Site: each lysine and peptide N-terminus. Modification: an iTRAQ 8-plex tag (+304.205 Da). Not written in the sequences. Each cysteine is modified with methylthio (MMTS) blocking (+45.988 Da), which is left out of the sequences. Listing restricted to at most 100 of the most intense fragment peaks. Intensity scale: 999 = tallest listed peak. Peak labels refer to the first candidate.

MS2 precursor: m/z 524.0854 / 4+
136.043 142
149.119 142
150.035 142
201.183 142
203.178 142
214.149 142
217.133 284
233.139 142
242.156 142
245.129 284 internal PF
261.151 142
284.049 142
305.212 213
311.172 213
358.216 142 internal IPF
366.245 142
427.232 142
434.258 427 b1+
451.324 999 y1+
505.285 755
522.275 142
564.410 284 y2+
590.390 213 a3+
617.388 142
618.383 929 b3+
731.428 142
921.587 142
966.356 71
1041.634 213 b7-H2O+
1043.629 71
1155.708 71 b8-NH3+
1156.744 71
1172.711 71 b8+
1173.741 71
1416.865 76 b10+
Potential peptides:
1. EALLQISIPFLLK (prob. 99%)
Mods: only the fixed ones; Chemical formula: C86[13C]14H169N21[15N]2O24; Theoretical neutral mass: 2092.3121 Da; Backbone bonds with an ion: 6 of 12; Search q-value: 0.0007; From protein: Protein Niban 2 (NIBAN2, Q96TA1); Protein positions: 494-506; Species: Homo sapiens; Stretches of unproven order: A2-L3, L4-I8, P9-F10

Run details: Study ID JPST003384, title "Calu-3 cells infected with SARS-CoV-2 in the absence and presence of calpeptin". The sample was obtained from Homo sapiens. Experimental condition: strain: Calu-3; material: cells. Digestion protease: trypsin. Run on TripleTOF 5600.